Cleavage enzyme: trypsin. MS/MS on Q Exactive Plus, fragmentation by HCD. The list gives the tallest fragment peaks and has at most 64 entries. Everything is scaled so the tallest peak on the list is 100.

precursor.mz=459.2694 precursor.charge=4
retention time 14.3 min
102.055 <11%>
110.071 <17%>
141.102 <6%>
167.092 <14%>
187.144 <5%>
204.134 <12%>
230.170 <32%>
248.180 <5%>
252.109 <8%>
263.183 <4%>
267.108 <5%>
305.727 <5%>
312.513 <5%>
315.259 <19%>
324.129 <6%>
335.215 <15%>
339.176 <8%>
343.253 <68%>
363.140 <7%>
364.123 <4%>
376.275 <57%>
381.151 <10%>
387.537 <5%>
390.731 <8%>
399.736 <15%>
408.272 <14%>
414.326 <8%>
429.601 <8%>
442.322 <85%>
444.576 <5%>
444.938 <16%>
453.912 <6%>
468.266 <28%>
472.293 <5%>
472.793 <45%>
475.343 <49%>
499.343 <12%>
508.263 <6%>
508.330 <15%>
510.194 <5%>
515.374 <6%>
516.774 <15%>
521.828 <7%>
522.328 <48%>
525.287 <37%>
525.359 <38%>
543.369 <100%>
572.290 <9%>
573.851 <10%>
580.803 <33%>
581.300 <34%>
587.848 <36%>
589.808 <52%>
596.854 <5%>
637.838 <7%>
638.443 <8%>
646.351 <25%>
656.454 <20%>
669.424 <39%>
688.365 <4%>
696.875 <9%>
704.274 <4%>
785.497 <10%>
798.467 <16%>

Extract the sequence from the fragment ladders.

The precursor ion (m/z 459.2694, charge 4+) has a neutral mass of 1833.048 Da.

Start at 19.018 (water plus a proton) and follow the y series from the C-terminus:
y1 376.275: +357.257 = K(+229.16)
y2 475.343: +99.068 = V
y3 669.424: +194.081 = H(+57.02)
y4 798.467: +129.043 = E
Delta mass, final y ion to intact peptide (MH+): 1035.59 = residues left unassigned

From the N-terminus, the b series, with one proton (1.007) as its origin:
b1 343.253: +342.246 = L/I with the terminal +229.16
b2 442.322: +99.069 = V
b3 543.369: +101.047 = T
b4 656.454: +113.085 = L/I
b5 785.497: +129.043 = E

The complement of y 798.467 lies 251.10 from b 785.497: a gap that could be H + N

Combined: [+229.1629]-LVTLE[251.10 Da]EH[+57.0215]VK[+229.1629]. These steps give only the mass of each gap. L stands for leucine or isoleucine, which have the same mass.

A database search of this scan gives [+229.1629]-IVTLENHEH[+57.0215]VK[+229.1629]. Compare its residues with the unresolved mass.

The gap of 251.10 is NH, calculated 251.102.
Total: 1833.051 Da calculated, 1833.048 Da from the precursor.

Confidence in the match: 0.90
Fragment ions: 376.275 = y1, 475.343 = y2, 669.424 = y3, 335.215 = y3^2, 798.467 = y4, 399.736 = y4^2, 468.266 = y5^2, 312.513 = y5^3, 525.287 = y6^2, 589.808 = y7^2, 646.351 = y8^2, 696.875 = y9^2, 343.253 = b1, 442.322 = b2, 543.369 = b3, 656.454 = b4, 785.497 = b5, 453.912 = b9^3, 390.731 = y4-H2O^2, 516.774 = y6-NH3^2, 580.803 = y7-H2O^2, 581.300 = y7-NH3^2, 637.838 = y8-NH3^2, 688.365 = y9-NH3^2, 525.359 = b3-H2O, 638.443 = b4-H2O, 315.259 = a1, 414.326 = a2, 515.374 = a3, 252.109 = int(NH), 267.108 = int(HE), 324.129 = int(EH[+57.0215]), 363.140 = int(ENH-H2O), 381.151 = int(ENH), 510.194 = int(ENHE), 102.055 = imm. E, 110.071 = imm. H, 230.170 = intact tag